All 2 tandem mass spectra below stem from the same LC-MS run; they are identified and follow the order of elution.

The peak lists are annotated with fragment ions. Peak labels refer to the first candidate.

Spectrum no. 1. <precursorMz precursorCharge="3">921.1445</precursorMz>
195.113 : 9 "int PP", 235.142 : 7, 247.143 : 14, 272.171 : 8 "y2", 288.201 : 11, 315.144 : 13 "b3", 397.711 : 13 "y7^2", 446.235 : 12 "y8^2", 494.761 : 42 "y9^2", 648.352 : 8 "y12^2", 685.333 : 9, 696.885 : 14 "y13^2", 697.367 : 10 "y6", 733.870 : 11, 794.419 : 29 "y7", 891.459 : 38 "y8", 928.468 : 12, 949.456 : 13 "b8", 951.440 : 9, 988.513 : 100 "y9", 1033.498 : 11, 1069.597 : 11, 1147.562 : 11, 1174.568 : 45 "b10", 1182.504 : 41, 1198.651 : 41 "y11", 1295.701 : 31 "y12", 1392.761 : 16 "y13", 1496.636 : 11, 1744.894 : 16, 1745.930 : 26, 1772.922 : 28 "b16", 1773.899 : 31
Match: AGWVDYTRPQPPPPPLPPPPEAQPR via the M+1 peak
ID confidence: strong
Competing matches: none found
Elemental formula: C129H190N34O34
Calculated monoisotopic mass: 2759.4184 Da
Observed mass: 2760.412 Da (M+1 peak)
Order not shown by the fragments: A1-W3, V4-R8, P9-Q10, P15-L16, P20-Q23, P24-R25

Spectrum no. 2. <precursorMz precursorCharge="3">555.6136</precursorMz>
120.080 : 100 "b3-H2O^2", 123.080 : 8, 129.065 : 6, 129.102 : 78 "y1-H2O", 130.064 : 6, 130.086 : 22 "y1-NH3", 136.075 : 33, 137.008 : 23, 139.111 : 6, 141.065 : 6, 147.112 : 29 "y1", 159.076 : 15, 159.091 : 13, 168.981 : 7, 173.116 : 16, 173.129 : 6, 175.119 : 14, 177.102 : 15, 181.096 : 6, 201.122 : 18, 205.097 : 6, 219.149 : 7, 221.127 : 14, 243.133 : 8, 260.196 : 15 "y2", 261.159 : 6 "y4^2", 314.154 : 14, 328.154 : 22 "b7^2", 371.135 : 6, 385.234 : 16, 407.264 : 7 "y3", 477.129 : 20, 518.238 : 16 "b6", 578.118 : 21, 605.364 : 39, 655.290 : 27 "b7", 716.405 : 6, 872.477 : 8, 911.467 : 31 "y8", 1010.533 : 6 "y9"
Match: KGACASHVSTMANFLK
ID confidence: strong
Competing matches: none found
Elemental formula: C71H117N21O21S2
Calculated monoisotopic mass: 1663.8174 Da
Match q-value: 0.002
Observed mass: 1663.819 Da
Order not shown by the fragments: K1-S6, S9-A12

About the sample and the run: The study's record names Macaca mulatta and Rattus norvegicus. The sample: material: dorsolateral prefrontal cortex; time: 25.3 years of age; age group: aged; extract: heat-stable fraction, total lysate (unenriched). Cleaved with trypsin. Acquisition instrument: Q Exactive.